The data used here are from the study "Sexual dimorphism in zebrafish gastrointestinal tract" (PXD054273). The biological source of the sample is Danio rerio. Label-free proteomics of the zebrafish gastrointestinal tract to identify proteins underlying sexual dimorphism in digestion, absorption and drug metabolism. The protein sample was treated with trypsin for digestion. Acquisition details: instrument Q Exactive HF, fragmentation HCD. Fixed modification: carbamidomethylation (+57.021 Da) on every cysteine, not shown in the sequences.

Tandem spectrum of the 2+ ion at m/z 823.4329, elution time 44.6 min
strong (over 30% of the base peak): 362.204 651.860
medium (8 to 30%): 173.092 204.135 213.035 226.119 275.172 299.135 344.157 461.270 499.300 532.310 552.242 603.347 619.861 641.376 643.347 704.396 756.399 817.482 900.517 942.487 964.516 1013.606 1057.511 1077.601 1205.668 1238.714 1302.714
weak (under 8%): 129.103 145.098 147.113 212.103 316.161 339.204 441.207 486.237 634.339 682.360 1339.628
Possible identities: {"ATGNPQLM[+15.9949]LTAAVSAGK": "confident, 99%"}
Modifications: oxidation on M8
Precursor error: +0.4 ppm
Intensity explained: 86%
Bonds covered: 14 of 16
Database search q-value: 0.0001
Species: Danio rerio
Observed mass: 1644.851 Da
Fragment matches: y1 (147.113); y2 (204.135); y3 (275.172); y4 (362.204); y5 (461.270); y6 (532.310); y7 (603.347); y8 (704.396); y9 (817.482); y10 (964.516); y11 (1077.601); y12 (1205.668); y13 (1302.714); y13++ (651.860); b2 (173.092); b4 (344.157); b5 (441.207); b7 (682.360); y1-H2O (129.103); y10-CH4SO (900.517); y11-CH4SO (1013.606); y13-CH4SO (1238.714); y13-CH4SO++ (619.861); y13-NH3++ (643.347); b3-H2O (212.103); b6-NH3 (552.242); a2 (145.098); a4 (316.161); int(PQ) (226.119); int(PQL) (339.204); int(PQLM[+15.9949]) (486.237)